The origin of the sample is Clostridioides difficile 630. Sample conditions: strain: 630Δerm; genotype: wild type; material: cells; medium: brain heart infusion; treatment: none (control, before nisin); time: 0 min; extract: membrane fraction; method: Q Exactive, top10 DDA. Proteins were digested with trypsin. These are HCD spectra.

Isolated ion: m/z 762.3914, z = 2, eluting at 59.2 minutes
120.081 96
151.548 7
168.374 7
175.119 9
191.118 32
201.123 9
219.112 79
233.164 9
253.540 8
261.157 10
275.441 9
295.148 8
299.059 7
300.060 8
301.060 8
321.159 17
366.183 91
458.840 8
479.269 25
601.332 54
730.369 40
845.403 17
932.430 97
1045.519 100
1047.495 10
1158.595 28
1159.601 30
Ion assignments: 175.119 = y1 +R; 601.332 = y5; 730.369 = y6 +E; 845.403 = y7 +D; 932.430 = y8 +S; 1045.519 = y9 +I; 1158.595 = y10 +I; 219.112 = b2 +AF; 366.183 = b3 +F; 479.269 = b4 +I; 191.118 = a2; 201.123 = internal-IS; 233.164 = internal-FI-CO; 261.157 = internal-FI; 120.081 = imm F; 1159.601 = y10 13C
Proposed peptides:
#1 AFFIISDEPESLR (confidence 0.99)
Modified residues: none; Calculated mass: 1522.7668 Da; Precursor error: +1.0 ppm; Matched intensity: 88%; Bond coverage: 8 of 12; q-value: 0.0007; Source protein: Membrane protein (CD630_19500, Q187R0); Organism: Clostridioides difficile; Measured neutral mass: 1522.768 Da; Order not fixed by the main ion series: A1-F2, P9-L12